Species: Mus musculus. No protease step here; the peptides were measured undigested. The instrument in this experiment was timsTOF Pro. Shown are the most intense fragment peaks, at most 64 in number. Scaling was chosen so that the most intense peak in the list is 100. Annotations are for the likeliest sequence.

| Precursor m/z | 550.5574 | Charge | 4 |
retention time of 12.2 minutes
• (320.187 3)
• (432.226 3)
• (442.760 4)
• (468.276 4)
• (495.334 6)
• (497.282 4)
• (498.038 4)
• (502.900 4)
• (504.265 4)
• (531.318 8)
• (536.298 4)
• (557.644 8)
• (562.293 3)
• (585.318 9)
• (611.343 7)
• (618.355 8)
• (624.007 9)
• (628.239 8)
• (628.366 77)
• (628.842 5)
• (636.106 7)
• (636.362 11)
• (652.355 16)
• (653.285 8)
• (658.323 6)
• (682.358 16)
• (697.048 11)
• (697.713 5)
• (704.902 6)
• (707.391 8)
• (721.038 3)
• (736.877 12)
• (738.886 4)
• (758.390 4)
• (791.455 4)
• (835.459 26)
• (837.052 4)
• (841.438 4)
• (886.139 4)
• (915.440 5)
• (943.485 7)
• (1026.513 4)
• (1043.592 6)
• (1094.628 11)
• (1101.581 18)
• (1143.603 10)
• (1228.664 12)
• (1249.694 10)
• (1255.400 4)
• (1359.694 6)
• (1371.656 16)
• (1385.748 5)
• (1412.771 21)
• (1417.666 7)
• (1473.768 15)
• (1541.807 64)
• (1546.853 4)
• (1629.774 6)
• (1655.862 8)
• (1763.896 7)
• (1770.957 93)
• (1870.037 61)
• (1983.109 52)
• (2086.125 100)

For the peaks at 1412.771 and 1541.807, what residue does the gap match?
Taking the difference yields 129.036, in agreement with glutamate (E), residue mass 129.043.

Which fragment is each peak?
y4 531.318, y5 +P 628.366, y12 1412.771, y13 +E 1541.807, y14++ +K 835.459, y15 +T 1770.957, y16 +V 1870.037, y16+++ 624.007, y17 +I 1983.109, y18 +C 2086.125, b13++ 736.877, y5-NH3 611.343, int PLRK 495.334

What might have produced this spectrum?
ICIVTKEGIREETVPLRKD, near certain, 99%

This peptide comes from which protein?
Proteasome subunit beta type-1 (Psmb1, O09061), residues 222 to 240.

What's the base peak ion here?
m/z 2086.125 corresponds to y18, i.e. the last 18 residues (CIVTKEGIREETVPLRKD), charge 1+.